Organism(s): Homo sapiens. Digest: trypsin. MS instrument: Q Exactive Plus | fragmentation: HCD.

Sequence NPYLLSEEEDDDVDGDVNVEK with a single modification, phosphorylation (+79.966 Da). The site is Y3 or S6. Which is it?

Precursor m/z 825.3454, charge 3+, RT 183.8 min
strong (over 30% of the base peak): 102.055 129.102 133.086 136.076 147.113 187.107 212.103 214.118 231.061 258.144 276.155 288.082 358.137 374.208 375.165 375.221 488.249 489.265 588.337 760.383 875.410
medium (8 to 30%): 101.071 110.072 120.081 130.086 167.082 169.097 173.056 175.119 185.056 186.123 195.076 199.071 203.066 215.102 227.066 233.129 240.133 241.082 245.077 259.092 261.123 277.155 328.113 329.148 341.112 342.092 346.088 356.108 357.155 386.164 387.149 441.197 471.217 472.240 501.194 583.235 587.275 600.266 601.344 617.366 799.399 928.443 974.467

The residue carrying it is S6: NPYLLS(ph)EEEDDDVDGDVNVEK. The signal assigned to b3+ at 375.165 and b4+ at 488.249 is compatible with S6 and not with Y3.

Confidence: almost certain
Annotation: 136.076: Imm-Y | 875.410: y8+ | 375.165: b3+ | 129.102: y1-H2O+ | 102.055: Imm-E | 258.144: y2-H2O+ | 288.082: internal-DGD | 489.265: y4+ | 760.383: y7+ | 231.061: internal-DD | 187.107: internal-DV-CO | 276.155: y2+ | 488.249: b4+ | 214.118: internal-VN | 147.113: y1+ | 375.221: y3+ | 588.337: y5+ | 358.137: b3-NH3+ | 212.103: b2+ | 374.208: internal-PYL | 227.066: internal-ED-H2O | 195.076: b2-NH3+ | 186.123: internal-VN-CO | 130.086: y1-NH3+ | 261.123: internal-PY | 346.088: internal-DDD | 241.082: internal-EE-H2O | 928.443: b8-H3PO4+ | 215.102: internal-DV | 387.149: internal-DVDG | 357.155: b3-H2O+ | 203.066: internal-DD-CO | 233.129: internal-PY-CO | 471.217: b4-NH3+ | 799.399: b7-H3PO4+ | 259.092: internal-EE | 472.240: y4-NH3+ | 245.077: internal-ED | 277.155: internal-YL | 173.056: internal-DG | 386.164: internal-GDVN | 974.467: y9+